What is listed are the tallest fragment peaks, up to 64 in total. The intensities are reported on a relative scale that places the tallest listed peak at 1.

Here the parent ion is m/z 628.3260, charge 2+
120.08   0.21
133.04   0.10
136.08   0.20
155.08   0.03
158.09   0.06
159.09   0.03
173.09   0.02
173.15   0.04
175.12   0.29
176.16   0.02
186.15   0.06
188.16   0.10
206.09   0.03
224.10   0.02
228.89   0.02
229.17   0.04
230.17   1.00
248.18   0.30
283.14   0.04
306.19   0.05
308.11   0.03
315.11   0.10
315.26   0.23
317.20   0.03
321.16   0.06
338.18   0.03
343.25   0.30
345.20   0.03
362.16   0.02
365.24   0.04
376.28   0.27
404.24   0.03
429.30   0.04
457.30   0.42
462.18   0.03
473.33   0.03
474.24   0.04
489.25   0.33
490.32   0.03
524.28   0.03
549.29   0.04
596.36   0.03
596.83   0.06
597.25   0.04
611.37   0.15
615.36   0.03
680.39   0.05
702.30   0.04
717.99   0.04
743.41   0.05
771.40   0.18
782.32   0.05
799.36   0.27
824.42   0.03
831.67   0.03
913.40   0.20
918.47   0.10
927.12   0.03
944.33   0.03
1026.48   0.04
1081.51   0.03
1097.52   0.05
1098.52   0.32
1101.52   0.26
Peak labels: 175.12 -> y1, 338.18 -> y2, 702.30 -> y5, 799.36 -> y6, 913.40 -> y7, 343.25 -> b1, 457.30 -> b2, 611.37 -> b4, 771.40 -> b5, 918.47 -> b6, 158.09 -> y1-NH3, 321.16 -> y2-NH3, 782.32 -> y6-NH3, 315.26 -> a1, 429.30 -> a2, 743.41 -> a5, 155.08 -> int. PG, 308.11 -> int. C(cam)F, 315.11 -> int. PGC(cam), 462.18 -> int. PGC(cam)F, 120.08 -> F immonium, 133.04 -> C(cam) immonium, 136.08 -> Y immonium, 230.17 -> cleaved tag
Top hit: (tmt)-LNPGC(cam)FYR - firm, 99%
Molecular formula: C54[13C]4H87N14[15N]O14S
Theoretical neutral mass: 1254.6382 Da
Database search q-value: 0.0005
Observed mass: 1254.637 Da
Order not fixed by the main ion series: none

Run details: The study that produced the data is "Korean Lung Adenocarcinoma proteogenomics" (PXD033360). Sampled organism(s): Homo sapiens. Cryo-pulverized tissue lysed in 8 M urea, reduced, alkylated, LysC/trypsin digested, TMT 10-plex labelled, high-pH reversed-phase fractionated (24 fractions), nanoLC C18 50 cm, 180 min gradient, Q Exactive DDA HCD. The sample: material: lung tissue; clinical group: never-smoker lung adenocarcinoma without EGFR or ALK alteration; extract: tryptic peptides, high-pH reversed-phase fraction, global proteome; fraction: 13. Cleavage enzyme: trypsin. The mass spectrometer used was Q Exactive, with HCD as the fragmentation method.